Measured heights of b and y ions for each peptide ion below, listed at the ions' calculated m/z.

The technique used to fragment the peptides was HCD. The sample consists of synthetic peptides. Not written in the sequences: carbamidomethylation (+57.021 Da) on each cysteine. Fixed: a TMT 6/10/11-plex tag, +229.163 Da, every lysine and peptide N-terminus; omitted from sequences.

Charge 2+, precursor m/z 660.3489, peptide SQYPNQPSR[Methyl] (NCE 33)
189.135	49	y1
317.202	35	b1
373.219	19	y3
445.261	58	b2
501.278	7	y4
608.324	100	b3
615.321	6	y5
712.374	82	y6
819.420	24	b5
875.437	27	y7
947.478	65	b6
1003.496	20	y8
1131.563	23	b8

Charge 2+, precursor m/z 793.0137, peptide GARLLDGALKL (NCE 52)
132.102	2	y1
287.192	100	b1
358.229	90	b2
428.266	7	b6++
489.360	34	y2
514.330	73	b3
602.444	7	y3
627.414	17	b4
730.502	10	y5
740.498	27	b5
845.529	5	y6
855.525	83	b6
912.546	10	b7

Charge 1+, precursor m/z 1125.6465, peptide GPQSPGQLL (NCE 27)
287.192	6	b1
384.244	2	b2
512.303	29	b3
527.319	16	y5
599.335	100	b4
614.351	7	y6
696.388	1	b5
753.409	8	b6
839.462	19	y8
881.468	36	b7
994.552	44	b8

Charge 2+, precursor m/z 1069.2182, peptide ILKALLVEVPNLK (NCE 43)
343.254	44	b1
376.276	50	y1
456.338	26	b2
489.360	23	y2
555.904	23	b6++
603.403	8	y3
605.439	16	b7++
669.960	24	b8++
700.456	100	y4
719.494	5	b9++
799.524	15	y5
813.596	48	b3
884.633	39	b4
898.095	2	y12++
928.567	7	y6
997.717	40	b5
1027.635	4	y7
1110.802	32	b6
1140.719	3	y8
1209.870	17	b7
1324.840	2	y10
1338.912	21	b8
1437.981	5	b9